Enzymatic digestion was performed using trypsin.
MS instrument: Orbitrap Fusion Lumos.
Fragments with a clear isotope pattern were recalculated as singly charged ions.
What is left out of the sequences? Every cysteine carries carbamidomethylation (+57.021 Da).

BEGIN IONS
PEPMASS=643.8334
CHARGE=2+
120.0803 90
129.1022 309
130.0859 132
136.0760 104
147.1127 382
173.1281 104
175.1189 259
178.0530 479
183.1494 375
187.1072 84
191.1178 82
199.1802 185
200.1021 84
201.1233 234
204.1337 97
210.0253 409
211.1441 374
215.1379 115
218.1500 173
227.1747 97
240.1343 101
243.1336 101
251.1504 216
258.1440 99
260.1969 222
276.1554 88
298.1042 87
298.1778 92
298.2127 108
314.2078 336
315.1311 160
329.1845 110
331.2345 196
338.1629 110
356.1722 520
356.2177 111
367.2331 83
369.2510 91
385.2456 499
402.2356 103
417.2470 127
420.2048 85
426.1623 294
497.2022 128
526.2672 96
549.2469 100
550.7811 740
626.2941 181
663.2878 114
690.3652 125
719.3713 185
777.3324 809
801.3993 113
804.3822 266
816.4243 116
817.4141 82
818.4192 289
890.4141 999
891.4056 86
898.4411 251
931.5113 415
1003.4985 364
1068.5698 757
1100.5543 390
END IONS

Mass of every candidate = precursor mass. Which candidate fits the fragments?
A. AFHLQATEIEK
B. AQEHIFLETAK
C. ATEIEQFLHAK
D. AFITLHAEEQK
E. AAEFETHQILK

Result: A, AFHLQATEIEK.

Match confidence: 90%
Fragment ions:
ion	m/z
immonium F	120.08
y1-H2O	129.10
y1-NH3	130.09
y1	147.11
a2	191.12
y2-H2O	258.14
y2	276.16
b3-H2O	338.16
b3	356.17
y6	690.37
y7-NH3	801.40
y7	818.42
b8	898.44
y8	931.51
y9	1068.57